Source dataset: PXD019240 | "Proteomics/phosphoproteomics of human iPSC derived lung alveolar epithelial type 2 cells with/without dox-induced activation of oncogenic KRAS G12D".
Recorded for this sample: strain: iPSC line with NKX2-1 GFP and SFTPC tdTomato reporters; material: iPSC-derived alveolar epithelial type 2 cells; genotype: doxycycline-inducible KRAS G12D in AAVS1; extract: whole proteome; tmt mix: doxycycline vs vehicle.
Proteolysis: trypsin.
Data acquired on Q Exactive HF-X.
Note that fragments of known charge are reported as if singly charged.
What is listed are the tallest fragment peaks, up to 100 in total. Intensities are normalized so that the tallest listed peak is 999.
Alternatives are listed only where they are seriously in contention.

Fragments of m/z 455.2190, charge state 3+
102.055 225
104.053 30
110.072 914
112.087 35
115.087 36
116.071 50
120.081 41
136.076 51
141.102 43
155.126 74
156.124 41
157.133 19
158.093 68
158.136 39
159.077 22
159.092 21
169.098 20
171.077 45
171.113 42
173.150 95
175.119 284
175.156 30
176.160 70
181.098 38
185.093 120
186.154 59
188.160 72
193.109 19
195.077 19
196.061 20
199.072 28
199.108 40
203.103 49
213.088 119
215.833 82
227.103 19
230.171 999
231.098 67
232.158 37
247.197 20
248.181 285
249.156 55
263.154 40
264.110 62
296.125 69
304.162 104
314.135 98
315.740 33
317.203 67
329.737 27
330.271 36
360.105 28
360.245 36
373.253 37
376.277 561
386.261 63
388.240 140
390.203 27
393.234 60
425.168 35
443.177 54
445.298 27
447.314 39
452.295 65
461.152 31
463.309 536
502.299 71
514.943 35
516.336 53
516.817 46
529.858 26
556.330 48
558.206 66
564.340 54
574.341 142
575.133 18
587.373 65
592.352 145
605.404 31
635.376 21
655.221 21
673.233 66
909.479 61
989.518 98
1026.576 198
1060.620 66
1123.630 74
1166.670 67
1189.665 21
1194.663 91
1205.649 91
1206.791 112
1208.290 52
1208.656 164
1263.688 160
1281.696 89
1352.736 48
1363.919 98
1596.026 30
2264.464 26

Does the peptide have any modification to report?
Yes, a TMT 6/10/11-plex tag on K10.

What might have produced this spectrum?
DPTEDDVESK(tmt) (confidence 99%)

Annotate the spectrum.
imm(E) = 102.055, a2 = 185.093, b2-H2O = 195.077, b2 = 213.088, cleaved tag = 230.171, y2²⁺ = 232.158, b3-H2O = 296.125, b3 = 314.135, int(EDD) = 360.105, y1 = 376.277, b4-H2O = 425.168, b4 = 443.177, y2-H2O = 445.298, int(TEDD) = 461.152, y2 = 463.309, b5 = 558.206, y3-H2O = 574.341, y3 = 592.352, b6-H2O = 655.221, b6 = 673.233

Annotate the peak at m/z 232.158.
Assignment for m/z 232.158: y2²⁺, i.e. the last 2 residues (SK), charge 2+.